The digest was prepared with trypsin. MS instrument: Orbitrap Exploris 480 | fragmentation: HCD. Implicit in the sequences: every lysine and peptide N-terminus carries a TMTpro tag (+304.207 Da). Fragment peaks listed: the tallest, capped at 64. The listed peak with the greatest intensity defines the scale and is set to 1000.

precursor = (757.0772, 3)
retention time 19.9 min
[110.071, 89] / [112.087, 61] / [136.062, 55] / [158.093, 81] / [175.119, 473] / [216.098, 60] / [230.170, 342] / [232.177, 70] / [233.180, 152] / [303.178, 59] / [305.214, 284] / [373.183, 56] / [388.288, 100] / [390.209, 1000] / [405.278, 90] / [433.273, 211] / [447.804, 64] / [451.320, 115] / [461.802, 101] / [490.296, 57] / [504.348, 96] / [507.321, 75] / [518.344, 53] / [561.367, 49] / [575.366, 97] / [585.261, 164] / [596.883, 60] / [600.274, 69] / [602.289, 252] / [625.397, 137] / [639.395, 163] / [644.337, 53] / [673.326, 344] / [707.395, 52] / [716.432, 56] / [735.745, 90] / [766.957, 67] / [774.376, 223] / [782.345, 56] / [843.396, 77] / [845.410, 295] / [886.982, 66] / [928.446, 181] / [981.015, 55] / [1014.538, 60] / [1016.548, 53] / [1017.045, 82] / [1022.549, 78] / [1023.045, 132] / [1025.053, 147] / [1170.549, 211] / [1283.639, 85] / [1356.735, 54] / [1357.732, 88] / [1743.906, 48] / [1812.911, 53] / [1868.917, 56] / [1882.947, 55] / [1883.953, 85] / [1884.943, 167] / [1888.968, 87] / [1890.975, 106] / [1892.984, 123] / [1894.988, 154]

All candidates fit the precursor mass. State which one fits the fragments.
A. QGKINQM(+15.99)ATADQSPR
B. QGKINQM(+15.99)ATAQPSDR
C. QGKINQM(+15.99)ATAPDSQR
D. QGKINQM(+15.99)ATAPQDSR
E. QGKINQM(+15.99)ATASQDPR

C = QGKINQM(+15.99)ATAPDSQR. In terms of matched b and y ions, the counts are 11 for A, 11 for B, 13 for C, 11 for D and 11 for E.

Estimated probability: 0.99
Peak identities: {"112.087": "immonium R-NH3", "158.093": "y1-NH3", "175.119": "y1", "216.098": "int. SQ", "303.178": "y2", "305.214": "intact tag", "373.183": "y3-NH3", "390.209": "y3", "405.278": "a1", "433.273": "b1", "461.802": "b3 2+", "490.296": "b2", "518.344": "b4 2+", "575.366": "b5 2+", "585.261": "y5-NH3", "602.289": "y5", "639.395": "b6 2+", "673.326": "y6", "735.745": "precursor-CH4SO 3+", "774.376": "y7", "845.410": "y8", "928.446": "y9-CH4SO", "1170.549": "y11-CH4SO", "1283.639": "y12-CH4SO"}